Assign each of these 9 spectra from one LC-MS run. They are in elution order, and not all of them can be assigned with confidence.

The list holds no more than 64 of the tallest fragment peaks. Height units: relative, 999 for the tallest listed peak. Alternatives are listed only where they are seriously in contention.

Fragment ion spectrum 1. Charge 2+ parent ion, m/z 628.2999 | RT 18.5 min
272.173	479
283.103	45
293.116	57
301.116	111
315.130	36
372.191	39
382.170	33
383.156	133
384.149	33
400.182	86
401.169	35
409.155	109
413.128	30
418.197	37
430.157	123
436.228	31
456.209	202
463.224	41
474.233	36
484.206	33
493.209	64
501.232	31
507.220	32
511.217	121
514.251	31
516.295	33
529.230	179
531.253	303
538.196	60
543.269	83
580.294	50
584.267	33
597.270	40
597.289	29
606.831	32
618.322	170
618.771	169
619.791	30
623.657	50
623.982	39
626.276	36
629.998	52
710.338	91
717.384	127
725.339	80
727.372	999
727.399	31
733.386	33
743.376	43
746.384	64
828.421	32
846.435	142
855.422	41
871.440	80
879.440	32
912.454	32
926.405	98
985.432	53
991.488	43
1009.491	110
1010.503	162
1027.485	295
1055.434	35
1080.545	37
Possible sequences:
* EVN[Deamidated]GQPVGSDPR (0.99)
Peak labels: y2 = 272.17, y4 = 474.23, y5 = 531.25, y7 = 727.37, y8 = 855.42, y9 = 912.45, y10 = 1027.49, y10^2 = 514.25, b4 = 401.17, b5 = 529.23, b6 = 626.28, b7 = 725.34, y7-NH3 = 710.34, b4-H2O = 383.16, b5-H2O = 511.22, a5 = 501.23, precursor-NH3^2 = 619.79, int N[Deamidated]GQ = 301.12, int VN[Deamidated]GQ = 400.18, int PVGSD = 456.21

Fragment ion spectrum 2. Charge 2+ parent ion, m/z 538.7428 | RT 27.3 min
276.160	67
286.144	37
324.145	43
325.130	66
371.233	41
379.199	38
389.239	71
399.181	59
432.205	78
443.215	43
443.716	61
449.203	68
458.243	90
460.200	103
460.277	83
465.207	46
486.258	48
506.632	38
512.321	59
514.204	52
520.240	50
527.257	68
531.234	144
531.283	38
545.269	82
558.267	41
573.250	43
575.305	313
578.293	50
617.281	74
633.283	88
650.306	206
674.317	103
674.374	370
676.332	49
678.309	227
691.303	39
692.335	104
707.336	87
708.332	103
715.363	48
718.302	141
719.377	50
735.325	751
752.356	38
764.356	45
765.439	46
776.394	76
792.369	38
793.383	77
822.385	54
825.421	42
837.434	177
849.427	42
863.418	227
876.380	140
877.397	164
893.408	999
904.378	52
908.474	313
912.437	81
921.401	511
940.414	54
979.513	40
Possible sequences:
* RC[Propionamide]EAFGWH (0.95)
Peak labels: y3 = 399.18, y5 = 617.28, b3 = 460.20, b4 = 531.23, b5 = 678.31, b6 = 735.33, b7 = 921.40, y2-H2O = 324.15, b4-NH3 = 514.20, b6-NH3 = 718.30, b7-NH3 = 904.38, a3 = 432.21, a5 = 650.31, a7 = 893.41

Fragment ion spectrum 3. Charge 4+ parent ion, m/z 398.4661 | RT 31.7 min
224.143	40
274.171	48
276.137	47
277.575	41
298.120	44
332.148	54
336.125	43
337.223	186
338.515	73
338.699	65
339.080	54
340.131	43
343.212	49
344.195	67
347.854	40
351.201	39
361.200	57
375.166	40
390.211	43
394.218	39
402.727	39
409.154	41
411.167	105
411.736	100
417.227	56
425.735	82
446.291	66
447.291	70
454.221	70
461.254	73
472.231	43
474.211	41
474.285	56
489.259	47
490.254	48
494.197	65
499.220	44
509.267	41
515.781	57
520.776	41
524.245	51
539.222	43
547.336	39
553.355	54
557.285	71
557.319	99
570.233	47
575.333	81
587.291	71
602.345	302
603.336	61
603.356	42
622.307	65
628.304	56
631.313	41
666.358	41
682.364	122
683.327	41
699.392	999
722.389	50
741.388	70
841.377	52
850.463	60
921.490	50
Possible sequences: not identified

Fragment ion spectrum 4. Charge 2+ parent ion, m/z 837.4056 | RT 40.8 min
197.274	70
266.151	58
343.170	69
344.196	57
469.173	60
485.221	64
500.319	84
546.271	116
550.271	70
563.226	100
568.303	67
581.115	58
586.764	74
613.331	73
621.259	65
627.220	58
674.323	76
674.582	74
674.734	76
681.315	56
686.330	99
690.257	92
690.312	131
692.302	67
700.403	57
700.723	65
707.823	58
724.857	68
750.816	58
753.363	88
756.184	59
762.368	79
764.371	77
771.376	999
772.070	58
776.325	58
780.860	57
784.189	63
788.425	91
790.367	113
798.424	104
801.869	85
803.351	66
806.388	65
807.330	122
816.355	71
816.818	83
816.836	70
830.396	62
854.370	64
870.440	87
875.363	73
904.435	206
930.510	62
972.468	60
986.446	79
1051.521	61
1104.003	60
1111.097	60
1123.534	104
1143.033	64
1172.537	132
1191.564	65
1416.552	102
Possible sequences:
* ITC[Propionamide]LC[Propionamide]QVPQN[Deamidated]AANR (0.40)
* ITC[Propionamide]LC[Propionamide]QVPQNAAN[Deamidated]R (0.25)
* ITC[Propionamide]LC[Propionamide]QVPQ[Deamidated]NAANR (0.05)
* another sequence or form (0.30)
Peak labels (first sequence): y5 = 546.27, y6 = 674.32, y7 = 771.38, y8 = 870.44, y10 = 1172.54, y13^2 = 780.86, y3-NH3 = 343.17

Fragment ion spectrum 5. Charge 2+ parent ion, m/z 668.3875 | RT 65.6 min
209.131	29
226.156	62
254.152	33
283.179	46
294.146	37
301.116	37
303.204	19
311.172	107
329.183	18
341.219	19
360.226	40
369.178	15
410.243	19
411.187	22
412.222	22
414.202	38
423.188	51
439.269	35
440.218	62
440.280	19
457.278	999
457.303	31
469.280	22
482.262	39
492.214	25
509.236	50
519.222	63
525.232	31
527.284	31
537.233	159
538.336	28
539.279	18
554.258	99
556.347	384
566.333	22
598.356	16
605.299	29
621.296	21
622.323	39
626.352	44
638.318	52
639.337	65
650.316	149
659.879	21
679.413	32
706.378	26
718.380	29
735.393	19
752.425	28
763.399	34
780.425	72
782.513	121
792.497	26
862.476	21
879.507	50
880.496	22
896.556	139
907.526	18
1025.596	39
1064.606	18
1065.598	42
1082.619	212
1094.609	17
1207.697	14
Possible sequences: none found

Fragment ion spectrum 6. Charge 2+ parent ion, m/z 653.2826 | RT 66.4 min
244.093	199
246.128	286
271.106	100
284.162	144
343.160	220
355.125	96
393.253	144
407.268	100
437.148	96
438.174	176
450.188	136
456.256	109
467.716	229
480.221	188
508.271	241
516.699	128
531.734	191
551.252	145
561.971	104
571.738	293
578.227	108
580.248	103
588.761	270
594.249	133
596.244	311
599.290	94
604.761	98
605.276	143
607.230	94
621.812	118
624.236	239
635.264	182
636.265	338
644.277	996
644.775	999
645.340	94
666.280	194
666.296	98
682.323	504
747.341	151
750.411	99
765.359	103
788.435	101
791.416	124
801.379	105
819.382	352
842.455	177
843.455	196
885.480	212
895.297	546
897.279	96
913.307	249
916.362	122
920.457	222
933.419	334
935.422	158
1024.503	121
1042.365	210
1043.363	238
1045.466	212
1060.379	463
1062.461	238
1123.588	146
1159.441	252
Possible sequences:
* ENENHC[Propionamide]DFVK (0.99)
Peak labels: y3 = 393.25, y4 = 508.27, y5 = 682.32, y6 = 819.38, y7 = 933.42, y8 = 1062.46, y8^2 = 531.73, y9^2 = 588.76, b2 = 244.09, b5 = 624.24, b7 = 913.31, b8 = 1060.38, b9 = 1159.44, y6-H2O = 801.38, y9-NH3^2 = 580.25, b3-H2O = 355.13, b7-H2O = 895.30, b8-H2O = 1042.37, b8-NH3 = 1043.36, a5 = 596.24, precursor-H2O^2 = 644.28, precursor-NH3^2 = 644.78, int C[Propionamide]DF = 437.15

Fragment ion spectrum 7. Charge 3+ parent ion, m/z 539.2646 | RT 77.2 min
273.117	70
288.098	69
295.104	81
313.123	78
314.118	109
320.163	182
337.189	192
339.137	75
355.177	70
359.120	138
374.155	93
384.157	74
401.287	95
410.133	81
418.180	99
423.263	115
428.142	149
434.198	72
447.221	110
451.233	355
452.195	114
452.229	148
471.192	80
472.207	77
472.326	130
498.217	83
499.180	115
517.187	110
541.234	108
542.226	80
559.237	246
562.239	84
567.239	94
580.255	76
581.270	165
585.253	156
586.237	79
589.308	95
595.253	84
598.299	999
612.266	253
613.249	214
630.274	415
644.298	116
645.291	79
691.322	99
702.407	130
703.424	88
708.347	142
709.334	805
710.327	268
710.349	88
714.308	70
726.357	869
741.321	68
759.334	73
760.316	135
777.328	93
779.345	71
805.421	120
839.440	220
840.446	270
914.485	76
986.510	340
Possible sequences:
* LDENSAFLQFNW[Trp->Kynurenin]K (0.85)
* another sequence or form (0.15)
Peak labels: y2 = 337.19, y3 = 451.23, y4 = 598.30, y5 = 726.36, y6 = 839.44, y7 = 986.51, b4 = 472.21, b5 = 559.24, b6 = 630.27, y2-NH3 = 320.16, y3-NH3 = 434.20, y4-NH3 = 581.27, y5-NH3 = 709.33, b5-H2O = 541.23, b6-H2O = 612.27, b6-NH3 = 613.25, b7-H2O = 759.33, b7-NH3 = 760.32, int DEN = 359.12, int FNW[Trp->Kynurenin] = 452.20, int QFNW[Trp->Kynurenin] = 580.26

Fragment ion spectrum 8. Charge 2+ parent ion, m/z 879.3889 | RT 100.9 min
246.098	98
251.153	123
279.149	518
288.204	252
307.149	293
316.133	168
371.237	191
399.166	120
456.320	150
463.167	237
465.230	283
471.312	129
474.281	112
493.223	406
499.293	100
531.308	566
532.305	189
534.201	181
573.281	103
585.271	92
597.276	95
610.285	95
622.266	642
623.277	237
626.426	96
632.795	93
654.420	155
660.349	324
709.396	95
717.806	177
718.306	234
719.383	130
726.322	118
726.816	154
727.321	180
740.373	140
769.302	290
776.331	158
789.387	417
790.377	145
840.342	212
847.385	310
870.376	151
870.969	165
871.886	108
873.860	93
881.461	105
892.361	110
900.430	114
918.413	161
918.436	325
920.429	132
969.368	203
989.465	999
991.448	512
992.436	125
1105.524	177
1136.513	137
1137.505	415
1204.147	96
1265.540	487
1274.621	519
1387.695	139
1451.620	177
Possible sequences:
* [Formyl]-FFWEMAEEEGWIR (0.60)
* another sequence or form (0.40)
Peak labels: y2 = 288.20, y3 = 474.28, y4 = 531.31, y5 = 660.35, y6 = 789.39, y7 = 918.44, y8 = 989.47, y11^2 = 718.31, b5 = 769.30, b6 = 840.34, b7 = 969.37, y7-H2O = 900.43, precursor-H2O^2 = 870.38

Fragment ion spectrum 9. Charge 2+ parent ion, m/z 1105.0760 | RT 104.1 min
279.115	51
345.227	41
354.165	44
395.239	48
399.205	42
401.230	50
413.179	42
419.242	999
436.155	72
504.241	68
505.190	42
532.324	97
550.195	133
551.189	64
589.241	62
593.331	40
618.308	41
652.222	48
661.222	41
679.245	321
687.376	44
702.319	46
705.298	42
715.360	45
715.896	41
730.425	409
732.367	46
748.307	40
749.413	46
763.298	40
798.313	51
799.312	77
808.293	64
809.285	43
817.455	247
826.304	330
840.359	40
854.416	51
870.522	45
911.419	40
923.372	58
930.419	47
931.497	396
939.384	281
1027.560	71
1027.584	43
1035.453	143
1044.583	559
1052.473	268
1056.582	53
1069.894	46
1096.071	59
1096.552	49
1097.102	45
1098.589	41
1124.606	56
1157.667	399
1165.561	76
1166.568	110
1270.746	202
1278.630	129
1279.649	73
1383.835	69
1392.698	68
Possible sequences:
* [Formyl]-MFENEFLLLLNSPTIPFR (0.45)
* another sequence or form (0.55)
Peak labels: y3 = 419.24, y4 = 532.32, y6 = 730.43, y7 = 817.46, y8 = 931.50, y9 = 1044.58, y10 = 1157.67, y11 = 1270.75, y12 = 1383.84, b3 = 436.16, b4 = 550.20, b5 = 679.25, b6 = 826.30, b7 = 939.38, b8 = 1052.47, b9 = 1165.56, b10 = 1278.63, b11 = 1392.70, y3-H2O = 401.23, y9-NH3 = 1027.56, b5-H2O = 661.22, b6-H2O = 808.29, b6-NH3 = 809.29, b8-NH3 = 1035.45, a2 = 279.12, a6 = 798.31, precursor-H2O^2 = 1096.07, precursor-NH3^2 = 1096.55, int NEFL = 504.24, b9 13C = 1166.57

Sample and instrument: Organism of origin: Homo sapiens. Sample conditions: material: cerebral cortex; clinical group: chronic traumatic encephalopathy; extract: sarkosyl-insoluble fraction. The protease here was trypsin. Measured on timsTOF Pro.